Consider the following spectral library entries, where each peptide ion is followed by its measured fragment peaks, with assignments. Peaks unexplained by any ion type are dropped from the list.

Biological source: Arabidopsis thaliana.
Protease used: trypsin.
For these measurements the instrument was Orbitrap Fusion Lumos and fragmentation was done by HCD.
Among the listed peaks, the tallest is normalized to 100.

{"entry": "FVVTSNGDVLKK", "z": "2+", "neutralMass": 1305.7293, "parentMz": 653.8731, "peaks": [[120.081, 58, "F immonium"], [129.102, 48, "y1-H2O"], [130.086, 15, "y1-NH3"], [147.113, 28, "y1"], [171.149, 12, "int VV-CO"], [173.129, 12, "int VT-CO"], [199.144, 13, "int VV"], [201.123, 16, "int VT"], [219.149, 100, "a2"], [247.145, 78, "b2"], [275.208, 12, "y2"], [346.214, 7, "b3"], [387.225, 8, "int VVTS"], [388.293, 9, "y3"], [481.269, 9, "y9++"], [487.362, 8, "y4"], [530.805, 16, "y10++"], [659.411, 6, "y6"], [773.448, 13, "y7"], [860.485, 34, "y8"], [961.533, 68, "y9"], [1060.603, 61, "y10"]]}
Est. probability: 0.99